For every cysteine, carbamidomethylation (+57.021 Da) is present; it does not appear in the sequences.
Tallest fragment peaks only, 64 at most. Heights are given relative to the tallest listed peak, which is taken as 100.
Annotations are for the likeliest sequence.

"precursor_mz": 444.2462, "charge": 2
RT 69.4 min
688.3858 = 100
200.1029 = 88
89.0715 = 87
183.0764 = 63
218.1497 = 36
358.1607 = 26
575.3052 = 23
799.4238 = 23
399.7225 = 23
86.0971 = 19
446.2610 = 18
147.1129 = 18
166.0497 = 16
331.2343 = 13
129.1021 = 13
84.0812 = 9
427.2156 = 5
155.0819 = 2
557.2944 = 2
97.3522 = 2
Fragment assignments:
147.1129 y(1)
218.1497 y(2)
331.2343 y(3)
446.2610 y(4)
575.3052 y(5)
688.3858 y(6)
200.1029 b(2)
129.1021 y(1)-H2O
557.2944 y(5)-H2O
799.4238 y(7)-NH3
399.7225 y(7)-H2O++
183.0764 b(2)-NH3
358.1607 int(LED)
84.0812 Imm-K-NH3
86.0971 Imm-L/I
Assignment: AQLEDIAK, very high, 99%
Mods: none | Molecular formula: C38H66N10O14 | Precursor error: +2.1 ppm | Source protein: Large ribosomal subunit protein uL11 (rplK, Q88QP5) | Residues: 104-111 | Taxon: Pseudomonas putida | Residues whose order the peaks leave open: A1-Q2

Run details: Taxonomy: Pseudomonas putida KT2440. Protein digestion was performed with trypsin. The mass spectrometer used for acquisition was LTQ Orbitrap XL.